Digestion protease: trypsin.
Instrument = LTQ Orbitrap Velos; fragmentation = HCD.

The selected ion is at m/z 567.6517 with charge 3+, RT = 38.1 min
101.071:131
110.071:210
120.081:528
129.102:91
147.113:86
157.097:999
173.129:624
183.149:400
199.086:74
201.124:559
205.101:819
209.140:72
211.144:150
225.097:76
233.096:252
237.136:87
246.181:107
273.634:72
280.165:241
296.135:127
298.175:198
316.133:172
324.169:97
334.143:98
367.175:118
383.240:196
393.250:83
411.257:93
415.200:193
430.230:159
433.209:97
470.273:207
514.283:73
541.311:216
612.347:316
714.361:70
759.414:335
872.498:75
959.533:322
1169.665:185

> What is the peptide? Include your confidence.
  TMTVVPLSLFAASHVK (confidence 99%)

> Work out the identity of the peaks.
205.101 is a(2); 173.129 is internal-TV-28; 201.124 is internal-TV; 120.081 is immonium F; 183.149 is internal-PL-28; 759.414 is y(7); 959.533 is y(9); 612.347 is y(6); 233.096 is b(2); 280.165 is internal-PLS-18; 541.311 is y(5); 110.071 is immonium H; 470.273 is y(4); 298.175 is internal-PLS; 383.240 is y(3); 415.200 is b(4)-18; 1169.665 is y(11); 316.133 is b(3)-18; 211.144 is internal-PL; 296.135 is internal-ASH; 367.175 is internal-AASH; 246.181 is y(2); 334.143 is b(3); 433.209 is b(4); 324.169 is internal-SHV; 411.257 is internal-PLSL; 129.102 is y(1)-18; 237.136 is internal-HV; 147.113 is y(1); 225.097 is internal-SH; 872.498 is y(8); 209.140 is internal-HV-28

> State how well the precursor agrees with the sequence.
By calculation the m/z is 567.6516, which means an error of +0.1 ppm.

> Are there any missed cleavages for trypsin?
None present.